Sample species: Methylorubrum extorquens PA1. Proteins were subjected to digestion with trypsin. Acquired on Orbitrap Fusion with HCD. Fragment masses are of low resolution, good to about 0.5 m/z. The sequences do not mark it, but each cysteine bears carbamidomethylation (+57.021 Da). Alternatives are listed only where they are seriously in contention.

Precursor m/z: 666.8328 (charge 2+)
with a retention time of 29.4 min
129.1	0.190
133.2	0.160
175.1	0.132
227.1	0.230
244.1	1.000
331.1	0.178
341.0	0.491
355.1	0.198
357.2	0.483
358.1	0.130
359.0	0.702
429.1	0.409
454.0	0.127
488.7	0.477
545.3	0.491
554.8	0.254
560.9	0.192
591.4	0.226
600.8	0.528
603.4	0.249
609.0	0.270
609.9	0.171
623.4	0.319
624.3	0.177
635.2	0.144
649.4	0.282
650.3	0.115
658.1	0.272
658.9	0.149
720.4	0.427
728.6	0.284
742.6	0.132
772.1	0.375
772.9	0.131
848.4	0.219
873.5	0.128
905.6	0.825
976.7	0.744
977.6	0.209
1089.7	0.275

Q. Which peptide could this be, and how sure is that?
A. DQLAGKEMEVGR 99%

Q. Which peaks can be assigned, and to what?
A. b2 at 244.1 | y8 at 905.6 | y9 at 976.7 | y10(2+) at 545.3 | b3 at 357.2 | y9(2+) at 488.7 | y6 at 720.4 | y10 at 1089.7 | precursor-H2O(2+) at 658.1 | b2-NH3 at 227.1 | y5 at 591.4 | y7 at 848.4 | y9 isotope at 977.6 | y1 at 175.1 | b7 at 742.6 | b3 isotope at 358.1 | b8 at 873.5

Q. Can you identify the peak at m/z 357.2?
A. m/z: 357.2 | Ion: b3 | Description: the first 3 residues (DQL), charge 1+